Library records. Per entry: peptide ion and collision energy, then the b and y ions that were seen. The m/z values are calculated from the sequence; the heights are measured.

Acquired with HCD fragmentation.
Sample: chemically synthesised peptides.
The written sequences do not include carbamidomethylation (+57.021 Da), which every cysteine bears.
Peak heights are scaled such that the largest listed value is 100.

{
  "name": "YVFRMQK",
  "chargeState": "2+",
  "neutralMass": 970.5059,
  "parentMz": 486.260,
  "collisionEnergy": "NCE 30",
  "x": [709.38, 808.45, 263.14, 825.41, 404.73, 147.11, 562.31, 566.31, 697.35, 355.19, 406.21, 275.17, 413.21],
  "intensity": [100, 25, 17, 14, 14, 11, 7, 6, 5, 5, 2, 2, 1],
  "assignment": ["y5", "y6", "b2", "b6", "y6++", "y1", "y4", "b4", "b5", "y5++", "y3", "y2", "b6++"]
}

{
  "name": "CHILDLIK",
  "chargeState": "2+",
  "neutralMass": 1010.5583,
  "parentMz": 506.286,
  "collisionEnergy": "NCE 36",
  "x": [298.10, 147.11, 639.29, 411.18, 752.38, 714.48, 260.20, 601.39, 426.27, 373.28, 524.26, 488.31, 851.53],
  "intensity": [100, 76, 70, 51, 29, 23, 21, 17, 17, 13, 11, 9, 2],
  "assignment": ["b2", "y1", "b5", "b3", "b6", "y6", "y2", "y5", "y7++", "y3", "b4", "y4", "y7"]
}

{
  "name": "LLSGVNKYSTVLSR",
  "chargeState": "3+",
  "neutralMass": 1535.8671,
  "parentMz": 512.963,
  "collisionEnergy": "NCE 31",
  "x": [655.86, 227.18, 712.40, 825.45, 175.12, 662.38, 612.34, 534.30, 375.24, 953.54, 262.15, 474.30],
  "intensity": [100, 24, 16, 16, 14, 11, 11, 9, 7, 5, 4, 3],
  "assignment": ["y12++", "b2", "y13++", "y7", "y1", "y6", "y11++", "y9++", "y3", "y8", "y2", "y4"]
}

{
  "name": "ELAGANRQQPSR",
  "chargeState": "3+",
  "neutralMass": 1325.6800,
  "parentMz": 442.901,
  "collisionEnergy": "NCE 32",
  "x": [542.78, 507.27, 443.24, 478.75, 359.20, 175.12, 599.33, 615.32, 243.13, 386.21, 180.11, 308.16, 487.26, 262.15, 244.13],
  "intensity": [100, 74, 19, 16, 15, 7, 6, 5, 3, 3, 2, 2, 1, 1, 1],
  "assignment": ["y10++", "y9++", "y7++", "y8++", "y3", "y1", "y11++", "y5", "b2", "y6++", "y3++", "y5++", "y4", "y2", "y4++"]
}